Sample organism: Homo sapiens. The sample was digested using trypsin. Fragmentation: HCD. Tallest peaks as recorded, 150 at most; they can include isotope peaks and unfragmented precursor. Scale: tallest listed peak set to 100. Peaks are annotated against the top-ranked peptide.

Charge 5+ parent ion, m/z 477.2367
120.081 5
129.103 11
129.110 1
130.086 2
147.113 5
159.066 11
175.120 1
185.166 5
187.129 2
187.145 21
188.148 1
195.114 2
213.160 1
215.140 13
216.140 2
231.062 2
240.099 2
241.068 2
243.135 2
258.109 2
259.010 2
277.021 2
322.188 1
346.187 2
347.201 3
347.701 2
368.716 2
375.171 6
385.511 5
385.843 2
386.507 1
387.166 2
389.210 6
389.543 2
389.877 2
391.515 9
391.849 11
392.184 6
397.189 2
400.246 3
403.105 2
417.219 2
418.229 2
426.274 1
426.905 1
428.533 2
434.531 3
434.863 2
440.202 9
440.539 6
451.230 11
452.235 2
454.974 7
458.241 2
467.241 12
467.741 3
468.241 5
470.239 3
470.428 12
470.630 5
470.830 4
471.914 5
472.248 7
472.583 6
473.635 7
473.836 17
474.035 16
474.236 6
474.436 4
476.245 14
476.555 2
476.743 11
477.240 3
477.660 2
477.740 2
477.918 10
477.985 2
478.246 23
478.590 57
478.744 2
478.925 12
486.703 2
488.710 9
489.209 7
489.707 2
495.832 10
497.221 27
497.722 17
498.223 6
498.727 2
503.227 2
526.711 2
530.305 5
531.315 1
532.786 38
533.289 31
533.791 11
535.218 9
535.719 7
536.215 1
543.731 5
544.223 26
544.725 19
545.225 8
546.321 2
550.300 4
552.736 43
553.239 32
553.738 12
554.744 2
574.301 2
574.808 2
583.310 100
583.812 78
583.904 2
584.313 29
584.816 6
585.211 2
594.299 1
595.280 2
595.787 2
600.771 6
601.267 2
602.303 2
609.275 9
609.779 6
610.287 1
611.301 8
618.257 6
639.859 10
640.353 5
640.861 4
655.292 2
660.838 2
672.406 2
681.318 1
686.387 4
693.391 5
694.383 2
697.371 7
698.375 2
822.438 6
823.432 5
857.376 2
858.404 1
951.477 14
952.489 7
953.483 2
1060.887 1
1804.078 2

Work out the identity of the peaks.
y1 +K = 147.113 | y4 +EAA = 418.229 | y5 +K = 546.321 | y6 +F = 693.391 | y6(2+) = 347.201 | y7 +E = 822.438 | y8 +E = 951.477 | y9(2+) +L = 532.786 | y10(2+) +T = 583.310 | y10(3+) = 389.210 | y11(2+) +I = 639.859 | y11(3+) = 426.905 | b3 +KMD = 375.171 | b4 +Q = 503.227 | b5 +D = 618.257 | b8(2+) +KDD = 488.710 | b9(2+) +Q = 552.736 | b10(2+) +I = 609.275 | b11(3+) +T = 440.202 | y1-18 = 129.103 | y1-17 = 130.086 | y8-18(2+) = 467.241 | y10-18(2+) = 574.301 | b9-18(2+) = 543.731 | b9-17(2+) = 544.223 | b10-17(2+) = 600.771 | precursor-18(5+) = 473.635 | precursor-17(5+) = 473.836 | precursor(5+) = 477.240 | internal IT-28 = 187.145 | internal IT = 215.140 | internal DD = 231.062 | internal LE = 243.135 | imm. F = 120.081 | internal IT-28 isotope = 188.148 | internal IT isotope = 216.140 | y6(2+) isotope = 347.701 | y10(3+) isotope = 389.543 | y10(3+) 2nd isotope = 389.877 | b11(3+) isotope = 440.539 | y8-18(2+) isotope = 467.741 | precursor-17(5+) isotope = 474.035 | precursor-17(5+) 2nd isotope = 474.236 | precursor-17(5+) 3rd isotope = 474.436 | b8(2+) isotope = 489.209 | b8(2+) 2nd isotope = 489.707 | y9(2+) isotope = 533.289 | y9(2+) 2nd isotope = 533.791 | b9-17(2+) isotope = 544.725 | b9-17(2+) 2nd isotope = 545.225 | b9(2+) isotope = 553.239 | b9(2+) 2nd isotope = 553.738 | y10-18(2+) isotope = 574.808 | y10(2+) isotope = 583.812 | y10(2+) 2nd isotope = 584.313 | y10(2+) 3rd isotope = 584.816 | b10-17(2+) isotope = 601.267 | b10(2+) isotope = 609.779 | y8 isotope = 952.489

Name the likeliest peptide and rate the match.
1) KMDQDKDDQITLEEFKEAAK: 0.99